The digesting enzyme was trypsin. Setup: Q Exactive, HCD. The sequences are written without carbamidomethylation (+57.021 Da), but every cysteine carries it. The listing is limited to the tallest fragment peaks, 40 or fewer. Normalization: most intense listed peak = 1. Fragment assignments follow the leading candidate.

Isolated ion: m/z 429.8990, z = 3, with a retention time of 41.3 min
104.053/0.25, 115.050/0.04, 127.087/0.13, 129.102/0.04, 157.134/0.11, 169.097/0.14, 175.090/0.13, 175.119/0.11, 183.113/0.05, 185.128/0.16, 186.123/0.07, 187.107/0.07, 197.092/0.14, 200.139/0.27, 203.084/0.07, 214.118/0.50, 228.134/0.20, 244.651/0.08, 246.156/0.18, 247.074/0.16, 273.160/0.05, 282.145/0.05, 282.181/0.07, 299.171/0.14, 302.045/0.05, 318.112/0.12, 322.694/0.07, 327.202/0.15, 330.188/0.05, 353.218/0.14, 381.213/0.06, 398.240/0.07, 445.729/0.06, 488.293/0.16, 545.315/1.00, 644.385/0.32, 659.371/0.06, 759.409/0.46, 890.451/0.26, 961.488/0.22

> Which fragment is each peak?
175.119 [y1 +R], 246.156 [y2 +A], 488.293 [y3 +K[GG]], 244.651 [y3++], 545.315 [y4 +G], 273.160 [y4++], 644.385 [y5 +V], 322.694 [y5++], 759.409 [y6 +D], 890.451 [y7 +M], 445.729 [y7++], 961.488 [y8 +A], 214.118 [b2 +VN], 327.202 [b3 +L], 398.240 [b4 +A], 197.092 [b2-NH3], 381.213 [b4-NH3], 186.123 [a2], 157.134 [internal LA-CO], 175.090 [internal AM-CO], 185.128 [internal LA], 200.139 [internal NL-CO], 203.084 [internal AM], 228.134 [internal NL], 247.074 [internal MD], 299.171 [internal NLA], 318.112 [internal AMD], 104.053 [imm. M]

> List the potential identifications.
VNLAMDVGK[GG]AR (confidence 0.99)

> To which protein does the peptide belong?
Pyruvate kinase PKM (Pkm, P52480), residues 490 to 500.

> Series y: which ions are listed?
y1, y2, y3, y4, y5, y6, y7 and y8.